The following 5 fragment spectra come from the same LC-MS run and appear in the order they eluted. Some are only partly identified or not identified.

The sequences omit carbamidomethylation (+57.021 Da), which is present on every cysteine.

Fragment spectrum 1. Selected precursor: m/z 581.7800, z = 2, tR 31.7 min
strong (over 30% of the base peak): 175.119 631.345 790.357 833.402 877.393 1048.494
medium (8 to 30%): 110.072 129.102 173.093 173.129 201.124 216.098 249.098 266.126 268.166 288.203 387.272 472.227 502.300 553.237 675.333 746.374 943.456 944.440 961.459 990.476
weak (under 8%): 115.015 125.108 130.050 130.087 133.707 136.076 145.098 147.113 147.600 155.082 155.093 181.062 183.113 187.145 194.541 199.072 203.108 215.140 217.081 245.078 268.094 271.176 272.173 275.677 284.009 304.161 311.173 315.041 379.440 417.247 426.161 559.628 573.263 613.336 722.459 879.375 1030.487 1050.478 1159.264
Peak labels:
| m/z | ion |
|---|---|
| 173.129 | a2 |
| 175.119 | y1 |
| 183.113 | b2-H2O |
| 201.124 | b2 |
| 216.098 | internal SQ |
| 217.081 | internal DE-CO |
| 245.078 | internal DE |
| 271.176 | y2-NH3 |
| 288.203 | y2 |
| 311.173 | b3-H2O |
| 387.272 | y3 |
| 472.227 | y8-H2O^2 |
| 502.300 | y4 |
| 613.336 | y5-H2O |
| 631.345 | y5 |
| 746.374 | y6 |
| 833.402 | y7 |
| 943.456 | y8-H2O |
| 944.440 | y8-NH3 |
| 961.459 | y8 |
| 1030.487 | y9-H2O |
| 1048.494 | y9 |
Call: LSQSDEDVIR at M+1 (fairly confident)
Intensity explained: 52%
Species: Homo sapiens
Residues whose order the peaks leave open: none

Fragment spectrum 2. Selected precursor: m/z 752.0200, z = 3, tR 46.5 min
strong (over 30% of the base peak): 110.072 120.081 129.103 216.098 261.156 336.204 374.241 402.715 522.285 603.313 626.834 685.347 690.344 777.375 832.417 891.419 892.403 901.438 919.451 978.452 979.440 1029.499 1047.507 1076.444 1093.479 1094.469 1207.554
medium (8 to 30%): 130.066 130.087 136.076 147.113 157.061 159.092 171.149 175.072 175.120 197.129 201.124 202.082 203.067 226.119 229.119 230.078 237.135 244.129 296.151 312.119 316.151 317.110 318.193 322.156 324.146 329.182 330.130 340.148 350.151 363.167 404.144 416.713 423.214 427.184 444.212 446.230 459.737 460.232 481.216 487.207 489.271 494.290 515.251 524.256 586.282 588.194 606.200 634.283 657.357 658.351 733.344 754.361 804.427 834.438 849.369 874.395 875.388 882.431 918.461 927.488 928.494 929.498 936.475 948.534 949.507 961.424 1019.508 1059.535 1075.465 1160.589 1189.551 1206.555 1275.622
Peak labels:
| m/z | ion |
|---|---|
| 110.072 | immonium H |
| 120.081 | immonium F |
| 129.103 | y1-H2O |
| 130.087 | y1-NH3 |
| 136.076 | immonium Y |
| 147.113 | y1 |
| 157.061 | internal SS-H2O |
| 159.092 | immonium W |
| 171.149 | a2 |
| 175.072 | internal SS |
| 201.124 | internal LD-CO |
| 202.082 | internal SN |
| 203.067 | internal DS |
| 216.098 | internal SQ |
| 229.119 | internal LD |
| 230.078 | internal ND |
| 237.135 | internal VH |
| 244.129 | y2-NH3 |
| 261.156 | y2 |
| 296.151 | internal HW-CO |
| 316.151 | internal LDS |
| 317.110 | internal DSN |
| 318.193 | b3-H2O |
| 322.156 | internal WY-CO |
| 324.146 | internal HW |
| 329.182 | internal SQL |
| 336.204 | b3 |
| 350.151 | internal WY |
| 363.167 | internal FSQ |
| 374.241 | y3 |
| 404.144 | internal DSNS |
| 416.713 | b6^2 |
| 423.214 | internal VHW |
| 444.212 | internal SQLD |
| 460.232 | b7^2 |
| 481.216 | y9-NH3^2 |
| 487.207 | internal HWY |
| 489.271 | y4 |
| 494.290 | a4 |
| 515.251 | b8-H2O^2 |
| 522.285 | b4 |
| 524.256 | b8^2 |
| 586.282 | y5-NH3 |
| 603.313 | y5 |
| 634.283 | internal HWYF |
| 657.357 | a5 |
| 685.347 | b5 |
| 690.344 | y6 |
| 777.375 | y7 |
| 804.427 | a6 |
| 832.417 | b6 |
| 874.395 | y8-NH3 |
| 891.419 | y8 |
| 901.438 | b7-H2O |
| 919.451 | b7 |
| 961.424 | y9-NH3 |
| 978.452 | y9 |
| 1019.508 | a8 |
| 1029.499 | b8-H2O |
| 1047.507 | b8 |
| 1075.465 | y10-H2O |
| 1076.444 | y10-NH3 |
| 1093.479 | y10 |
| 1160.589 | b9 |
| 1206.555 | y11 |
| 1207.554 | y11 isotope |
| 1275.622 | b10 |
Call: VVHWYFSQLDSNSSNDINK at M+1 (tentative); else VVHWYFSQLDSN(deam)SSNDINK (doubtful)
Species: Homo sapiens

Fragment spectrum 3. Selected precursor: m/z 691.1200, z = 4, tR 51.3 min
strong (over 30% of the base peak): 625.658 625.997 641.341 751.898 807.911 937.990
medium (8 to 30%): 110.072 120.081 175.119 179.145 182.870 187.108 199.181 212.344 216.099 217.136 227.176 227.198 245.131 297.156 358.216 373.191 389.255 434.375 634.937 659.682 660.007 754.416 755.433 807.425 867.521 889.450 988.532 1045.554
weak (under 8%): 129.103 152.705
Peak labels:
| m/z | ion |
|---|---|
| 110.072 | immonium H |
| 120.081 | immonium F |
| 175.119 | y1 |
| 187.108 | b2 |
| 199.181 | internal LI-CO |
| 216.099 | internal SQ |
| 217.136 | internal ML-CO |
| 227.176 | internal LI |
| 245.131 | internal ML |
| 297.156 | b3-H2O |
| 358.216 | internal MLI |
| 373.191 | internal QML |
| 625.658 | y17^3 |
| 625.997 | y17^3 isotope |
| 641.341 | y5 |
| 751.898 | y14^2 |
| 754.416 | y6 |
| 807.425 | y15-NH3^2 |
| 867.521 | y7 |
| 889.450 | y16^2 |
| 937.990 | y17^2 |
Call: VSQMLILTPFQGQGHGAQLLETVHR at M+1 (fairly confident)
Intensity explained: 71%
Species: Homo sapiens
Residues whose order the peaks leave open: V1-S2, Q3-T8, F10-Q11, G12-Q18, E21-H24

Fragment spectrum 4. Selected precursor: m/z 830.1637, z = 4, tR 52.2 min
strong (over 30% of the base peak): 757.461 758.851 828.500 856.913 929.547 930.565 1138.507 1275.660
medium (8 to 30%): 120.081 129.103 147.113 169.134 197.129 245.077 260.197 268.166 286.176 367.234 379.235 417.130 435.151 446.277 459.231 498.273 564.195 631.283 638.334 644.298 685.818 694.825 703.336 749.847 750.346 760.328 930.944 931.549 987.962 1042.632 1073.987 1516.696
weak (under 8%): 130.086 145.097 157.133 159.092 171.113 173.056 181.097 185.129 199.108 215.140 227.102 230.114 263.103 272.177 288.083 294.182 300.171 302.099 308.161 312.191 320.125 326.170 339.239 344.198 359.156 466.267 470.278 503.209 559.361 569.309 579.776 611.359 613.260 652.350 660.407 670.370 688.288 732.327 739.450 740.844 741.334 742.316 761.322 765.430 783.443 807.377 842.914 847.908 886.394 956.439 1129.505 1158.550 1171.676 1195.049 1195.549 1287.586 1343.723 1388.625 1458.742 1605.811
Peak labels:
| m/z | ion |
|---|---|
| 120.081 | immonium F |
| 129.103 | y1-H2O |
| 130.086 | y1-NH3 |
| 147.113 | y1 |
| 159.092 | immonium W |
| 169.134 | internal PV-CO |
| 171.113 | internal PT-CO |
| 173.056 | internal DG |
| 181.097 | internal PT-H2O |
| 197.129 | internal PV |
| 199.108 | internal PT |
| 215.140 | internal IT |
| 227.102 | b2-NH3 |
| 230.114 | internal TQ |
| 245.077 | internal DE |
| 260.197 | y2 |
| 263.103 | internal FD |
| 268.166 | internal ITA-H2O |
| 272.177 | internal LW-CO |
| 286.176 | internal ITA |
| 288.083 | internal DDG |
| 294.182 | internal PTL-H2O |
| 300.171 | internal LW |
| 302.099 | internal GDE |
| 312.191 | internal PTL |
| 320.125 | internal FDG |
| 344.198 | internal PVF |
| 359.156 | b3 |
| 379.235 | y6^2 |
| 435.151 | internal FDGD |
| 446.277 | y3 |
| 498.273 | internal PTLW |
| 503.209 | b5 |
| 559.361 | y4 |
| 579.776 | b11^2 |
| 611.359 | internal PTLWI |
| 644.298 | b12^2 |
| 660.407 | y5 |
| 685.818 | b13-H2O^2 |
| 694.825 | b13^2 |
| 739.450 | y6-H2O |
| 749.847 | b14-H2O^2 |
| 750.346 | b14-H2O^2 isotope |
| 757.461 | y6 |
| 758.851 | b14^2 |
| 807.377 | b15^2 |
| 828.500 | y7 |
| 847.908 | b16-H2O^2 |
| 856.913 | b16^2 |
| 929.547 | y8 |
| 987.962 | b18^2 |
| 1042.632 | y9 |
| 1073.987 | b20^2 |
| 1129.505 | b21-H2O^2 |
| 1138.507 | b21^2 |
| 1158.550 | b11 |
| 1171.676 | y10 |
| 1195.049 | b22^2 |
| 1195.549 | b22^2 isotope |
| 1287.586 | b12 |
| 1343.723 | y12 |
| 1458.742 | y13 |
| 1516.696 | b14 |
| 1605.811 | y14 |
Call: KDDGSKPTPTMETQPVFDGDEITAPTLWIK (confident)
Intensity explained: 73%
Species: Homo sapiens
Residues whose order the peaks leave open: K1-D3, G4-S5, K6-M11, G19-D20

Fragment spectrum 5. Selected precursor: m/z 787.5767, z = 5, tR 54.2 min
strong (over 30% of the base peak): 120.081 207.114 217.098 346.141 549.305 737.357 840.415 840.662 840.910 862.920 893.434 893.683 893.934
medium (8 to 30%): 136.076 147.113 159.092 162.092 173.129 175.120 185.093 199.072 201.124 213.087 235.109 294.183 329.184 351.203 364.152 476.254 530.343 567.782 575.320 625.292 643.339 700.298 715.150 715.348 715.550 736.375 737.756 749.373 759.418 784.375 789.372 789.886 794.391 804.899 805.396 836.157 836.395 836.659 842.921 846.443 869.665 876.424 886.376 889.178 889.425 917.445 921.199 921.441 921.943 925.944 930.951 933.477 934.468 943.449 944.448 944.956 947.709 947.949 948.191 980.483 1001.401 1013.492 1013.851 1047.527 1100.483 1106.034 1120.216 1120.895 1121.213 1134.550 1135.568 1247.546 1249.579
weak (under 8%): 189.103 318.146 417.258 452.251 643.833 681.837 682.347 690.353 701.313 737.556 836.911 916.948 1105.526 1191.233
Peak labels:
| m/z | ion |
|---|---|
| 120.081 | immonium F |
| 136.076 | immonium Y |
| 159.092 | immonium W |
| 175.120 | y1 |
| 207.114 | a2 |
| 217.098 | b2-H2O |
| 235.109 | b2 |
| 329.184 | internal SQL |
| 346.141 | b3-H2O |
| 364.152 | b3 |
| 417.258 | y3 |
| 476.254 | internal FSQL |
| 530.343 | y4 |
| 567.782 | y10^2 |
| 625.292 | y11^2 |
| 681.837 | y12^2 |
| 737.357 | b18^3 |
| 759.418 | y6 |
| 789.372 | y14^2 |
| 846.443 | y7 |
| 862.920 | y15^2 |
| 921.943 | b16-H2O^2 |
| 930.951 | b16^2 |
| 933.477 | y8 |
| 944.448 | y16^2 |
| 944.956 | y16^2 isotope |
| 1047.527 | y9 |
| 1105.526 | b18^2 |
| 1106.034 | y18^2 |
| 1120.216 | y28^3 |
| 1134.550 | y10 |
| 1249.579 | y11 |
Call: FSEPDPSHTLEERVVHWYFSQLDSNSSNDINKR (confident)
Intensity explained: 35%
Species: Homo sapiens
Residues whose order the peaks leave open: F1-S2, P4-D5, P6-V15, S20-Q21, N28-D29, N31-K32

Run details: Taxon: Homo sapiens. The proteins underwent trypsin digestion. Precursors were fragmented using HCD.